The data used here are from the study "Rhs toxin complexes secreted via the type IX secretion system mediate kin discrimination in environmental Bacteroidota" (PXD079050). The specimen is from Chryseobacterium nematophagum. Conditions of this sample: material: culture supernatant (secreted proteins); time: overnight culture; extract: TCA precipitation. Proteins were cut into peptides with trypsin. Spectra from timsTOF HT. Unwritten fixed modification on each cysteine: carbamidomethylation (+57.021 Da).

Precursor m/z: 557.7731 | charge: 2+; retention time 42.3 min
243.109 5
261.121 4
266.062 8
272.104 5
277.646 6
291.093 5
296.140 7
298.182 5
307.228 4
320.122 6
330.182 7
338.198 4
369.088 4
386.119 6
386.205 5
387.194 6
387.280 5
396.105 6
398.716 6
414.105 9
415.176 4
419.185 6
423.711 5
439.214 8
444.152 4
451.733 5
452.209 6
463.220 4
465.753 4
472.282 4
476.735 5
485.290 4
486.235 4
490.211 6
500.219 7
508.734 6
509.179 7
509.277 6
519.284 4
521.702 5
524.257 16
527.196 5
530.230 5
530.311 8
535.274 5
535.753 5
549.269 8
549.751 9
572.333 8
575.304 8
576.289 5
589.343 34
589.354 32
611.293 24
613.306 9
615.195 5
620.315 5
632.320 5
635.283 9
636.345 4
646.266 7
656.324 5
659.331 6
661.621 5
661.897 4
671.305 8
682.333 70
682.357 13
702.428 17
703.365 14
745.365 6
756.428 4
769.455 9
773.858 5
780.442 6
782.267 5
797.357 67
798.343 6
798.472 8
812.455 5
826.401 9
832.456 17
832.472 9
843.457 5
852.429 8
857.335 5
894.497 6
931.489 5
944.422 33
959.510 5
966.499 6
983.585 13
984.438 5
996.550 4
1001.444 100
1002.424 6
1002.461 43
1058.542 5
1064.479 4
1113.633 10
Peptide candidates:
1) IGFDASWYR (prob. 99%)
Modified residues: none; Molecular formula: C53H71N13O14; Theoretical neutral mass: 1113.5243 Da; Mass error: +6.5 ppm; Explained intensity: 32%; Cleavages seen: 6 of 8; Residues the ladder does not order: W7-R9
Annotated peaks: 1001.444 -> y8, 682.333 -> y5, 797.357 -> y6, 944.422 -> y7, 611.293 -> y4, 524.257 -> y3, 320.122 -> int GFD, 486.235 -> b5-H2O